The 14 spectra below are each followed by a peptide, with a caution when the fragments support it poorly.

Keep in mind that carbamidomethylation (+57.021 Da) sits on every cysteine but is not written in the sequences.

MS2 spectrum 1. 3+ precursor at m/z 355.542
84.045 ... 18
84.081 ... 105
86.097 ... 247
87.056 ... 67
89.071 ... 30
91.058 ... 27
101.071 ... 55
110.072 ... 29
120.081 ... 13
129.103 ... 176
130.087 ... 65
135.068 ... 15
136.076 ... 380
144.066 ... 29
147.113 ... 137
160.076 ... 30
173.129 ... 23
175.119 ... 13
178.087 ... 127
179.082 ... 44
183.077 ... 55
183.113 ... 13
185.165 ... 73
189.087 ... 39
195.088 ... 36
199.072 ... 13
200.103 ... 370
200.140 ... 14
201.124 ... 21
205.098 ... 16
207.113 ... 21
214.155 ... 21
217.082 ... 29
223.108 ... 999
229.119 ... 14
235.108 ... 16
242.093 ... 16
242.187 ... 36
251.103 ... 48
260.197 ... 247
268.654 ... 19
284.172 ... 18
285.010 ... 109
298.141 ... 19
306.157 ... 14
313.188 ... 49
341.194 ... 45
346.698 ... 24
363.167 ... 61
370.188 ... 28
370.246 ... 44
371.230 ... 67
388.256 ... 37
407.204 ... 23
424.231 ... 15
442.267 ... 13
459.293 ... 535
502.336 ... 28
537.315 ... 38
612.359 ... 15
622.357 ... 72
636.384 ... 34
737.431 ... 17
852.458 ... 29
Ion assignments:
y1	147.113
y2	260.197
y3	388.256
y4	459.293
y5	622.357
b4	442.267
y1-H2O	129.103
y1-NH3	130.087
y2-H2O	242.187
y3-H2O	370.246
y3-NH3	371.230
internal AQI	313.188
internal YAQ	363.167
imm. Q-NH3	84.045
imm. K-NH3	84.081
imm. L/I	86.097
imm. Q	101.071
imm. Y	136.076
Hits:
- [Acetyl]-LKASYAQIK isolated at M+1, probability 0.90

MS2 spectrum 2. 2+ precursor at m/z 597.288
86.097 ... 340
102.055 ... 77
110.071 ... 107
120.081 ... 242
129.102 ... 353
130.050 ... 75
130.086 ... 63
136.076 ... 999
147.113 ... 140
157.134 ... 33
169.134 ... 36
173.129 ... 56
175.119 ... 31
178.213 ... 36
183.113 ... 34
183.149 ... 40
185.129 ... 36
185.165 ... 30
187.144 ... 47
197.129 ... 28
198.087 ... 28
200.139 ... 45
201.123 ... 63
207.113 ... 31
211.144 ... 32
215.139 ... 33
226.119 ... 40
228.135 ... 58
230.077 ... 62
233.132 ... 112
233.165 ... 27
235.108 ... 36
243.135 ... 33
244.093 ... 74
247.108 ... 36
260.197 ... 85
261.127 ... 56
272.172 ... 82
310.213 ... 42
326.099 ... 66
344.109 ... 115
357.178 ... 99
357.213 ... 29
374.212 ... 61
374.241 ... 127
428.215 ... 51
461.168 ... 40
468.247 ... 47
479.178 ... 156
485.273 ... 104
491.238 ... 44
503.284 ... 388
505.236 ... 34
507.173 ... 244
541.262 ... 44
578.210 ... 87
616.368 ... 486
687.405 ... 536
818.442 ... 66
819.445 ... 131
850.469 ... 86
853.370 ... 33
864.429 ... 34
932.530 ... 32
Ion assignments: none made
Hits: unassigned

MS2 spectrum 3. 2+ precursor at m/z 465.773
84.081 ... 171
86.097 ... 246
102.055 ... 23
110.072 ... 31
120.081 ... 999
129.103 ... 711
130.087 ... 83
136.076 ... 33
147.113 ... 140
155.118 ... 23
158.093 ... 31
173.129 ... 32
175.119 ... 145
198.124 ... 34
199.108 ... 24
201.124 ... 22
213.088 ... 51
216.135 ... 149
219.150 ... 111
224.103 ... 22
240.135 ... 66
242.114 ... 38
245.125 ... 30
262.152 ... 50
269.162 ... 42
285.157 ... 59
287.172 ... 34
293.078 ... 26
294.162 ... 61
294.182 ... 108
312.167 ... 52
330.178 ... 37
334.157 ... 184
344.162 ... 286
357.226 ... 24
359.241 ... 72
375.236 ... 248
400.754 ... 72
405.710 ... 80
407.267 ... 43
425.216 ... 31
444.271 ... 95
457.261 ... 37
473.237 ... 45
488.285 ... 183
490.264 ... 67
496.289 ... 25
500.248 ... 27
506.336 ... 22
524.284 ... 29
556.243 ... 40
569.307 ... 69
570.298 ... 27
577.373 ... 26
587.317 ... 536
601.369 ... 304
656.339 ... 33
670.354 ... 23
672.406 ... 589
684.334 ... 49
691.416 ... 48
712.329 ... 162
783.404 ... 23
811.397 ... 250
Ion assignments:
y1	175.119
y3	359.241
y4	488.285
y5	601.369
y6	672.406
y7^2	400.754
y1-NH3	158.093
b2-H2O	240.135
a1	102.055
imm. K-NH3	84.081
imm. L/I	86.097
Hits:
- [Acetyl]-SKAIEALR isolated at M+1, probability 0.90

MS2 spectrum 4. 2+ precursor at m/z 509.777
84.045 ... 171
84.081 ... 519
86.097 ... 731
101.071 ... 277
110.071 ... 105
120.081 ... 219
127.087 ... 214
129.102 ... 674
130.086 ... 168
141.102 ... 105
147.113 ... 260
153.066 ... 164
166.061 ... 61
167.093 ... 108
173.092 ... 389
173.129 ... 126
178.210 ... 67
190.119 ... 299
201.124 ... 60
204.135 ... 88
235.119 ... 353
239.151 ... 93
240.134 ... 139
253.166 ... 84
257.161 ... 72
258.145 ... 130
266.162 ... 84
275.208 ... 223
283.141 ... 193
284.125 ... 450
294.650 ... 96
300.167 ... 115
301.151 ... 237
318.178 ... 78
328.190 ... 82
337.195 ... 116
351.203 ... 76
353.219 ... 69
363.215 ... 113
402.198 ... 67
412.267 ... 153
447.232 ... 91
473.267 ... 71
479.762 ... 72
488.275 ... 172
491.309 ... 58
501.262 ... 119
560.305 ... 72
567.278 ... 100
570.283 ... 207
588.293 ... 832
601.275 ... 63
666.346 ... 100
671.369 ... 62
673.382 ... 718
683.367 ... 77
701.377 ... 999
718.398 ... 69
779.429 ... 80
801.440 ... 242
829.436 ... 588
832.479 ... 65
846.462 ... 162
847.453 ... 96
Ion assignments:
y5	588.293
y6	701.377
b2	318.178
b4	560.305
b5	673.382
b5^2	337.195
y5-H2O	570.283
y6-H2O	683.367
b2-H2O	300.167
b2-NH3	301.151
b5-H2O^2	328.190
p-NH3^2	501.262
imm. E-H2O	84.045
imm. K-NH3	84.081
imm. L/I	86.097
imm. F	120.081
Hits:
- [Acetyl]-KFLELETP, probability 0.95

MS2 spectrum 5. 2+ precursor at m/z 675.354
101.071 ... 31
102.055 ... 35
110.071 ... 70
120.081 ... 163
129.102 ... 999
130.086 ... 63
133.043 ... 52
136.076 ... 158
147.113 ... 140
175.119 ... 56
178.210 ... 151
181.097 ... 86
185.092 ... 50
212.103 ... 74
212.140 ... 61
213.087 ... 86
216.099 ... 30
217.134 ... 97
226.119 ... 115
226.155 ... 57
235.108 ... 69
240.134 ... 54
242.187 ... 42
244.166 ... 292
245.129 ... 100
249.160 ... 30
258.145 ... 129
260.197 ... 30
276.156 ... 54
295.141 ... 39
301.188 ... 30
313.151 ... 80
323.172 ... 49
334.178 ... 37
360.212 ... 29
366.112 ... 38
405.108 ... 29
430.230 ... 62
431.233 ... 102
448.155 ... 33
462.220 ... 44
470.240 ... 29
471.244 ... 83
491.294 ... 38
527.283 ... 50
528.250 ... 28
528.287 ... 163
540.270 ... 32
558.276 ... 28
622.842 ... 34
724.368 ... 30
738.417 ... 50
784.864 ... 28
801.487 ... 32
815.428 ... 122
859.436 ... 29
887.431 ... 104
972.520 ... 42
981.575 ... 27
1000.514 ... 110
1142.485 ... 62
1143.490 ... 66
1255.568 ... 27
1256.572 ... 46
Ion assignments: none made
Hits: unknown

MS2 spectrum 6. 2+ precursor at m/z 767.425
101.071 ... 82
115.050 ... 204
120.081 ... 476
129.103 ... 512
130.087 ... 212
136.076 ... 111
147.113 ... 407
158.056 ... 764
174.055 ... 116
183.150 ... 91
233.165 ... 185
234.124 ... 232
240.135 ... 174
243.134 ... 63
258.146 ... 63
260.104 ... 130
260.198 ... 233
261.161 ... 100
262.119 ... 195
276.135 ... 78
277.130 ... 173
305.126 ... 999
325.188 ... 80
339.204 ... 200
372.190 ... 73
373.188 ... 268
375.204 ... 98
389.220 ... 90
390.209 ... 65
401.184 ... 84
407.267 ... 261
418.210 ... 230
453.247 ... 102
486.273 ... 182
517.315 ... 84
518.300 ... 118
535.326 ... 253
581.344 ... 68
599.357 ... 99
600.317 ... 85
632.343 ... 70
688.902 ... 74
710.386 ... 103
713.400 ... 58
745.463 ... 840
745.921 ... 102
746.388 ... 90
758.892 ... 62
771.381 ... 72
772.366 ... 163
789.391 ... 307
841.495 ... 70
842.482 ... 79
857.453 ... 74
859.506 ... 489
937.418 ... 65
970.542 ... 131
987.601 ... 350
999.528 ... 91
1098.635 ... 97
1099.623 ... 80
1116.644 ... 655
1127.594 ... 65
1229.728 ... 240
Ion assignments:
y1	147.113
y2	260.198
y3	407.267
y4	535.326
y6	745.463
y7	859.506
y8	987.601
y9	1116.644
y10	1229.728
y11^2	688.902
y1-H2O	129.103
y1-NH3	130.087
y4-H2O	517.315
y4-NH3	518.300
y7-NH3	842.482
y9-H2O	1098.635
y9-NH3	1099.623
internal FI-CO	233.165
internal EK-H2O	240.135
internal IE	243.134
internal EK	258.146
internal FI	261.161
internal QF	276.135
internal NPI	325.188
internal PIQ	339.204
internal EKN	372.190
internal IQF	389.220
internal FIE	390.209
internal NPIQ	453.247
internal PIQF	486.273
internal PIQFL	599.357
imm. Q	101.071
imm. F	120.081
Hits:
- [Acetyl]-N[Deamidated]FIEKNPIQFLK, probability 0.90

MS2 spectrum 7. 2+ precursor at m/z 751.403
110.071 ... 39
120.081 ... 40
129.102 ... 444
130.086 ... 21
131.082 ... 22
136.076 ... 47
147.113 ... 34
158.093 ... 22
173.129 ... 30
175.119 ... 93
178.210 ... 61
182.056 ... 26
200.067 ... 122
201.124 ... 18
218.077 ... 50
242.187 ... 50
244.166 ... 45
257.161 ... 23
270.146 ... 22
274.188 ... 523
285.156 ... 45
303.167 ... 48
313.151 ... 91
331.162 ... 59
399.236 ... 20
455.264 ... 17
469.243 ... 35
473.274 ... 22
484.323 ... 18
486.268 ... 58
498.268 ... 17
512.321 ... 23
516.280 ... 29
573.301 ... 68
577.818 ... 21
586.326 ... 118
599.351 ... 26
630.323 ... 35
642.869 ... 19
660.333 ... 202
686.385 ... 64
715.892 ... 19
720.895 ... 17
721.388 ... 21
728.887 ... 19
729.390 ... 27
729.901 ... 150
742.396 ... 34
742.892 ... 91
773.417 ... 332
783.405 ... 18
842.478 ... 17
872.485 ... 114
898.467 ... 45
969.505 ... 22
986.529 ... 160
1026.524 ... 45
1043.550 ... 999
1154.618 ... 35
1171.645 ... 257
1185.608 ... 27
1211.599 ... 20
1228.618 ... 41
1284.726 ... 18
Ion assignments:
y1	175.119
y2	274.188
y4	486.268
y5	573.301
y6	660.333
y7	773.417
y8	872.485
y9	986.529
y10	1043.550
y11	1171.645
y11^2	586.326
y12	1284.726
y12^2	642.869
y13^2	686.385
y1-NH3	158.093
y2-NH3	257.161
y4-NH3	469.243
y9-NH3	969.505
y10-NH3	1026.524
y11-NH3	1154.618
y11-NH3^2	577.818
p-NH3^2	742.396
internal SL-CO	173.129
internal SL	201.124
internal LK	242.187
internal KGNV	399.236
p-NH3^2 isotope	742.892
Hits:
- [Acetyl]-SSLKGNVLSSPDVR isolated at M+1, probability 0.99

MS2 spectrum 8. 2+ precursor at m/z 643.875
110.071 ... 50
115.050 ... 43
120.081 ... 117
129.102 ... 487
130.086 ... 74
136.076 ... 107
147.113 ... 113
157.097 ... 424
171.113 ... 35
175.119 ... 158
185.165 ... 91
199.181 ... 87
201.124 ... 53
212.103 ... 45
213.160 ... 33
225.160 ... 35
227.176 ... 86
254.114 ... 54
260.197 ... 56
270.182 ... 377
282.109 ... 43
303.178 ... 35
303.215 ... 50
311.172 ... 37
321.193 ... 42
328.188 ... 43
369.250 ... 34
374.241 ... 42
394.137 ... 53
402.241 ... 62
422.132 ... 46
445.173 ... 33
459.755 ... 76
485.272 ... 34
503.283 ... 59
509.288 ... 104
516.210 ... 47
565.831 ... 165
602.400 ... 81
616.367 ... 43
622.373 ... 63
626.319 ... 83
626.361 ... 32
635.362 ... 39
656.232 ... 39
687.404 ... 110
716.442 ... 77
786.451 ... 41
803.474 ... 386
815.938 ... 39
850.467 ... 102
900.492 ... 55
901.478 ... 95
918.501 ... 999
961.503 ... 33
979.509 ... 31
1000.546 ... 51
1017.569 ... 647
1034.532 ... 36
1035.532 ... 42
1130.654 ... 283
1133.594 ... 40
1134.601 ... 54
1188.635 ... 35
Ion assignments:
y1	175.119
y2	303.215
y5	602.400
y6	716.442
y7	803.474
y7^2	402.241
y8	918.501
y8^2	459.755
y9	1017.569
y9^2	509.288
y10	1130.654
y10^2	565.831
y7-NH3	786.451
y8-H2O	900.492
y8-NH3	901.478
y9-NH3	1000.546
internal LV-CO	185.165
internal SL	201.124
internal LV	213.160
internal LVD	328.188
Hits:
- [Acetyl]-ILVDSNSLVKR isolated at M+1, probability 0.90

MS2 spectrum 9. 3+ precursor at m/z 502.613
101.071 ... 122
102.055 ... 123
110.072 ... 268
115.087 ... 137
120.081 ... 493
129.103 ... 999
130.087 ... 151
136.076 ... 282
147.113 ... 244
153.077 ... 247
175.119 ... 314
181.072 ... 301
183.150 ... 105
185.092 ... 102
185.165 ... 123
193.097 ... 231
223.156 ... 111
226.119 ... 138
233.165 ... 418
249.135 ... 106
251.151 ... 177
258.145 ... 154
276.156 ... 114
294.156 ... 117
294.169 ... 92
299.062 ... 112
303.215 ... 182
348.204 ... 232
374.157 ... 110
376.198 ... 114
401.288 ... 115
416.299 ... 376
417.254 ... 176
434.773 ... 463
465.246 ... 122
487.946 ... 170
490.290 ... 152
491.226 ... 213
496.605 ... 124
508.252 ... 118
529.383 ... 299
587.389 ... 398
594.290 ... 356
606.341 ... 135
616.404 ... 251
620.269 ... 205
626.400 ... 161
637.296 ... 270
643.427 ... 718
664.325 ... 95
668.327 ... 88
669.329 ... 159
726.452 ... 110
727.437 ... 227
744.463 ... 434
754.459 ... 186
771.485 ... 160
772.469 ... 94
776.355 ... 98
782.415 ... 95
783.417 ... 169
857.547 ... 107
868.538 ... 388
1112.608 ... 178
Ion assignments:
y1	175.119
y2	303.215
y3	416.299
y4	529.383
y5	643.427
y6	772.469
y5-NH3	626.400
y6-H2O	754.459
p-H2O^3	496.605
imm. E	102.055
imm. F	120.081
imm. Y	136.076
Hits:
- [Glu->pyro-Glu]-ESYKPFENLLKR, probability 0.90

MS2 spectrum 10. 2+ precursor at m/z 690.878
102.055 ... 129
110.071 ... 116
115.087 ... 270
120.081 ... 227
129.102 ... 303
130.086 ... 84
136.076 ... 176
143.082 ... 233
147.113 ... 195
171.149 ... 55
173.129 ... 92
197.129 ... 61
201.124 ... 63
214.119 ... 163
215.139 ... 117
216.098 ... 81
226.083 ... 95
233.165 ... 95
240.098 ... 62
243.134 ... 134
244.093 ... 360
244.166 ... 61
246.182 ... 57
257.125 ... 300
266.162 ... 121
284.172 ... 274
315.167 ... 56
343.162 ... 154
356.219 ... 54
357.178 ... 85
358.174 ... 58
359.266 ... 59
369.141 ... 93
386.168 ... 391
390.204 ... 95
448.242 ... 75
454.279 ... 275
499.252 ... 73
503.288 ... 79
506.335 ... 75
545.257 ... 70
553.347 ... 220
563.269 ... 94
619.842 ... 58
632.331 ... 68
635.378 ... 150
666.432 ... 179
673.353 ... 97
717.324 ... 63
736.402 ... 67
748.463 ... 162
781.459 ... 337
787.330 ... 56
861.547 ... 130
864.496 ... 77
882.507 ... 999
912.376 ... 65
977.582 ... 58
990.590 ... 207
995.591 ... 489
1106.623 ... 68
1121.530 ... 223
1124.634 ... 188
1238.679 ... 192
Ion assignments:
y1	147.113
y2	284.172
y4	454.279
y5	553.347
y6	666.432
y7	781.459
y8	882.507
y9	995.591
y10	1124.634
y1-H2O	129.102
y1-NH3	130.086
y2-H2O	266.162
y8-H2O	864.496
y9-H2O	977.582
y10-H2O	1106.623
internal LT-H2O	197.129
internal LT	215.139
internal EL	243.134
imm. E	102.055
imm. H	110.071
Hits:
- [Acetyl]-VN[Deamidated]ELTDIVGLHK, probability 0.75
- [Acetyl]-VNELTDIVGLHK isolated at M+1, probability 0.15
The extra dalton could be deamidation or an isotope peak.

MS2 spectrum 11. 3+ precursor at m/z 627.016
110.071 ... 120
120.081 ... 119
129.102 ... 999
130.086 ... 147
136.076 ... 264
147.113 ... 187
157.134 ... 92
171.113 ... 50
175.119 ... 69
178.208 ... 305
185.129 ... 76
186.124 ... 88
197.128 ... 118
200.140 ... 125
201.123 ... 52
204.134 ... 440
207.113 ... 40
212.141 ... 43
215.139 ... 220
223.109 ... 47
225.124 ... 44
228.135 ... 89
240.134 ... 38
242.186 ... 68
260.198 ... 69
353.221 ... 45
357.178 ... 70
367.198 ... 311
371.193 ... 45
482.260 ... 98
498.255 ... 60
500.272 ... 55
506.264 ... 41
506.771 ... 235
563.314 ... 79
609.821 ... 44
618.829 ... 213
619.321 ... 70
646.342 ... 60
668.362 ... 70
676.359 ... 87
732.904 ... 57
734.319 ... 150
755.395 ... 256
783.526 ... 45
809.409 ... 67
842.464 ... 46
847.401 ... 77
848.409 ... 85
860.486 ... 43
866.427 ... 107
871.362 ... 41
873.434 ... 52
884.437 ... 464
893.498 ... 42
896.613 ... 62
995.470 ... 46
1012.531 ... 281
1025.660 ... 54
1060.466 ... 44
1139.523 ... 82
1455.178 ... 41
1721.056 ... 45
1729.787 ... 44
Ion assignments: none made
Hits: unassigned

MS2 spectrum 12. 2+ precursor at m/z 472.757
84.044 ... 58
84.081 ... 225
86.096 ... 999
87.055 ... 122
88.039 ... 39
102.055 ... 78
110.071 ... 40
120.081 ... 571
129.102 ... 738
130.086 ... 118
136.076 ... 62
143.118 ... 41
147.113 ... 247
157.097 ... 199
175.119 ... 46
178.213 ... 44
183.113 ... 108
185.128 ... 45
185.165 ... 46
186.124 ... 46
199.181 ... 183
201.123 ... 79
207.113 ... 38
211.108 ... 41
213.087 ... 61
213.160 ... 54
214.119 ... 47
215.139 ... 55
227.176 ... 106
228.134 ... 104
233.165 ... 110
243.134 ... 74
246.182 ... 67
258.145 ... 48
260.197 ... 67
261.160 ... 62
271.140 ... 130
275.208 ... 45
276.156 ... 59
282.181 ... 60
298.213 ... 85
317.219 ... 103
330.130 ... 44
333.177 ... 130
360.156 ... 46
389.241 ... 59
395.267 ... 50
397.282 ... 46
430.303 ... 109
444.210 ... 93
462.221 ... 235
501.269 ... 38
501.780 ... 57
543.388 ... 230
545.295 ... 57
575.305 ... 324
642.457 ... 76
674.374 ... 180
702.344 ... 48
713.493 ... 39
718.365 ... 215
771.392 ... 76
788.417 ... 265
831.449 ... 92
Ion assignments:
y1	147.113
y2	276.156
y3	333.177
y4	462.221
y5	575.305
y6	674.374
y7	788.417
y1-H2O	129.102
y1-NH3	130.086
y2-H2O	258.145
y4-H2O	444.210
y7-NH3	771.392
imm. E-H2O	84.044
imm. K-NH3	84.081
imm. L/I	86.096
imm. N	87.055
imm. E	102.055
Hits:
- [Acetyl]-LNVIEGEK isolated at M+1, probability 0.85

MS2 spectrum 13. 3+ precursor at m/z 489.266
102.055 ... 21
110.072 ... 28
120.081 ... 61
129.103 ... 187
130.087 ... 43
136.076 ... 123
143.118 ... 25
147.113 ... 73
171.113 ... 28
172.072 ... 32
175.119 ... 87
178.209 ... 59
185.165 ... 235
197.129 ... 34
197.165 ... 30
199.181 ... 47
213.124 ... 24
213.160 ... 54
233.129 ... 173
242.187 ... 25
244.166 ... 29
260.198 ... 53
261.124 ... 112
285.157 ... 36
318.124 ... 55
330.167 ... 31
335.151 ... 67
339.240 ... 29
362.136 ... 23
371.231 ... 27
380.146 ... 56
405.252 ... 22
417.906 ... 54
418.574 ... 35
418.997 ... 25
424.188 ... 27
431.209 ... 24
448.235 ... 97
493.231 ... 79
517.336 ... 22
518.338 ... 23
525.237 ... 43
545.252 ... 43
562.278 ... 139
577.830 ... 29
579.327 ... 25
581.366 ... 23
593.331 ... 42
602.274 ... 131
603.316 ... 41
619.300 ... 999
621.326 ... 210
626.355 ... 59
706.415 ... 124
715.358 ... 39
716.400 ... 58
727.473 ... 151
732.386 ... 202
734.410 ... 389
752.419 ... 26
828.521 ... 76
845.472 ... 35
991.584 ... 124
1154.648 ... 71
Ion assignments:
y1	175.119
y2	335.151
y3	448.235
y4	562.278
y5	619.300
y6	732.386
y7	845.472
b2	242.187
b3	405.252
b5	621.326
b6	734.410
y2-NH3	318.124
y3-NH3	431.209
y4-NH3	545.252
y5-NH3	602.274
y6-NH3	715.358
b5-H2O	603.316
b6-H2O	716.400
a5	593.331
a6	706.415
internal IG-CO	143.118
internal IG	171.113
internal GN	172.072
internal IGN	285.157
internal SEL	330.167
internal YSE-H2O	362.136
internal YSE	380.146
internal IYSE	493.231
imm. E	102.055
imm. Y	136.076
Hits:
- KIYSELIGNLCR, probability 0.99

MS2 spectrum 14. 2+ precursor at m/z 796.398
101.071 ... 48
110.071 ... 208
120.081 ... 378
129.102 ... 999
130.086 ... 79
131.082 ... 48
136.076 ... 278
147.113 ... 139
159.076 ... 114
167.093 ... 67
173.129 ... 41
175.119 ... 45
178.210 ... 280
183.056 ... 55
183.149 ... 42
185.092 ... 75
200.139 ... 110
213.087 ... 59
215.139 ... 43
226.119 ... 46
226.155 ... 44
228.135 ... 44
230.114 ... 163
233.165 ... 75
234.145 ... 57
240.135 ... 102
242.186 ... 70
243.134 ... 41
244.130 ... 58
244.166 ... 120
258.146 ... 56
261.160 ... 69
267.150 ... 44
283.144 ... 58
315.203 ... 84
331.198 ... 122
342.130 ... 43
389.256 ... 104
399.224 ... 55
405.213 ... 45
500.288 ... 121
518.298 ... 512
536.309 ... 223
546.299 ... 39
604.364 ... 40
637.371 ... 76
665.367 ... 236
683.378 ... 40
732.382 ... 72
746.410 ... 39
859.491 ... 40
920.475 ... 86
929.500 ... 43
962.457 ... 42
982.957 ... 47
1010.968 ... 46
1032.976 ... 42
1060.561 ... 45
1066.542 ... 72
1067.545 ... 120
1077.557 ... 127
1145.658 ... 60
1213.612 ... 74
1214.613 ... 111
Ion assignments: none made
Hits: none found

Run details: Organism: Borreliella burgdorferi. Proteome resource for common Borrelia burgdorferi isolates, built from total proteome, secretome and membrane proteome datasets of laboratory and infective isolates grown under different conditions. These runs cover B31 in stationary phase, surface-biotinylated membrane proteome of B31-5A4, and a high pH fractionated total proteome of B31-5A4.